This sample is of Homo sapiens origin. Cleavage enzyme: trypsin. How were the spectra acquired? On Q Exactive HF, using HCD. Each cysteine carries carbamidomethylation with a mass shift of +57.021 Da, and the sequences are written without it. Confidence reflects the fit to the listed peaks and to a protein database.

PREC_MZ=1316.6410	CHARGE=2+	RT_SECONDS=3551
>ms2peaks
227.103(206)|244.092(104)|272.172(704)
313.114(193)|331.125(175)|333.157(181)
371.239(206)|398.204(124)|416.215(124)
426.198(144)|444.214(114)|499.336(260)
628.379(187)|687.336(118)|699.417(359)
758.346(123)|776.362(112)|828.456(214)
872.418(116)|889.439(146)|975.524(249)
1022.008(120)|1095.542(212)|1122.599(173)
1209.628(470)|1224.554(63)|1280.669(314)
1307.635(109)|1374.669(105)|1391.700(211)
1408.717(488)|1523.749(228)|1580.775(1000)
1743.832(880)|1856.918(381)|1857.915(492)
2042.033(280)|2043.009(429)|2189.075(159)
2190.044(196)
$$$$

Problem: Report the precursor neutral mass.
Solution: From (m/z − 1.00728) × 2 we get 2631.267 Da.

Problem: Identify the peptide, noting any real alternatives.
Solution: GGESIFGQLYGDQASFFEAEKVPR
Certainty: 0.99

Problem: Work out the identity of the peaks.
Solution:
mz,ion
244.092,b3
272.172,y2
313.114,b4-H2O
331.125,b4
333.157,int. FGQ
371.239,y3
416.215,a5
426.198,b5-H2O
444.214,b5
499.336,y4
628.379,y5
699.417,y6
758.346,b8-H2O
776.362,b8
828.456,y7
872.418,y15++
889.439,b9
975.524,y8
1122.599,y9
1209.628,y10
1224.554,b12
1280.669,y11
1307.635,p-H2O++
1391.700,y12-NH3
1408.717,y12
1523.749,y13
1580.775,y14
1743.832,y15
1856.918,y16
1857.915,y16 iso1
2189.075,y19

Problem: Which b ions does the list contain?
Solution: b3, b4, b5, b8, b9 and b12.

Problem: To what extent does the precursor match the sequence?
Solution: m/z calculated: 1316.6375. Resulting error: +2.6 ppm.

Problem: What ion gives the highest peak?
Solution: m/z 1580.775 is identified as y14, representing the last 14 residues (GDQASFFEAEKVPR), charge 1+.

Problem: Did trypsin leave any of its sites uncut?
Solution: Yes, 1; the enzyme did not cut after K21.